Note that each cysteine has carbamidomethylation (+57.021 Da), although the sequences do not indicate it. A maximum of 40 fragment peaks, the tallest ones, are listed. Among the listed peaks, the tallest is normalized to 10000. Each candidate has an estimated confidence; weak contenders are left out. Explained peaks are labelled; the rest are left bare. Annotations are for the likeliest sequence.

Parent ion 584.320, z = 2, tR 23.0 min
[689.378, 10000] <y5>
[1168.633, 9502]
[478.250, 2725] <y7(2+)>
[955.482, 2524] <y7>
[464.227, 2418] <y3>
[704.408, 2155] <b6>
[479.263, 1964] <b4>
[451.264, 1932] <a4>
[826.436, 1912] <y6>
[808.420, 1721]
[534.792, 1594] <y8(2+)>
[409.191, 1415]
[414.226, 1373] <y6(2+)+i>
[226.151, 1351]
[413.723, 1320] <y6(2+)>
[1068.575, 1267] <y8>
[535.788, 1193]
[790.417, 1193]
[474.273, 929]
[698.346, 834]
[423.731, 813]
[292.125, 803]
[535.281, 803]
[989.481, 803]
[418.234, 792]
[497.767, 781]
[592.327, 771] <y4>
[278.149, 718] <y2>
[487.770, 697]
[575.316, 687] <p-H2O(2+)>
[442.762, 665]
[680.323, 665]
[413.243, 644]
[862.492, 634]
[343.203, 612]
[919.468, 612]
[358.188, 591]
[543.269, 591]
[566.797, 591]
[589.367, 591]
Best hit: VLEHPKWMK, 0.99
Modifications: none
Explained intensity: 53%
Backbone bonds with an ion: 7 of 8
Taxon: Caulobacter vibrioides

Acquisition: The sample was prepared from Caulobacter vibrioides NA1000. Conditions of this sample: strain: NA1000; material: whole cells. Protein cleavage by trypsin. Instrument for these spectra: timsTOF Pro.